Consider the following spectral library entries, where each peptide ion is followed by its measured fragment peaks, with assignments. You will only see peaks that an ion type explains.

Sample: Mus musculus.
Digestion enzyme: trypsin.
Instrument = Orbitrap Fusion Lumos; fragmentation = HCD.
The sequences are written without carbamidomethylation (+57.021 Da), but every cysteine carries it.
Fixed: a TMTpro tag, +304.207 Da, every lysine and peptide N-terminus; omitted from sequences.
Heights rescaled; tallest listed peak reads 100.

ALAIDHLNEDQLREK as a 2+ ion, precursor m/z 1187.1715
(977.6071 100%) (y5)
(788.4857 87%) (b5)
(1585.8668 85%) (y10)
(560.3720 76%) (b3)
(376.2515 74%) (b1)
(489.3346 51%) (b2)
(793.4338 48%) (y10++)
(1335.7177 28%) (y8)
(1448.8042 27%) (y9)
(673.4573 24%) (b4)
(1396.7334 21%) (b10)
(925.5453 18%) (b6)
(1700.8793 17%) (y11)
(960.5808 17%) (y5-NH3)
(348.2572 16%) (a1)
(1092.6351 16%) (y6)
(897.5495 15%) (a6)
(1318.6892 13%) (y8-NH3)
(1813.9775 13%) (y12)
(305.2148 12%) (tag ion)
(1178.1638 12%) (prec-H2O++)
(580.3660 10%) (y2)
(532.3788 10%) (a3)
(461.3438 10%) (a2)
(959.6068 10%) (y5-H2O)
Estimated confidence: very high, 99%

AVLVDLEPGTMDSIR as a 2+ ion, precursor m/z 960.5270
(876.4249 100%) (y8)
(1118.5505 69%) (y10)
(375.2348 62%) (y3)
(376.2521 58%) (b1)
(475.3199 48%) (b2)
(802.5027 39%) (b5)
(588.4048 35%) (b3)
(175.1190 29%) (y1)
(1044.6266 27%) (b7)
(348.2570 24%) (a1)
(1233.5798 22%) (y11)
(687.4723 17%) (b4)
(1445.7308 17%) (y13)
(1544.7955 16%) (y14)
(1332.6415 13%) (y12)
(1005.4683 12%) (y9)
(305.2137 12%) (tag ion)
(859.3983 11%) (y8-NH3)
(447.3239 10%) (a2)
(915.5847 10%) (b6)
(288.2039 7%) (y2)
(560.4128 7%) (a3)
(1216.5466 6%) (y11-NH3)
(502.1972 6%) (PGTMD internal)
Estimated confidence: very high, 99%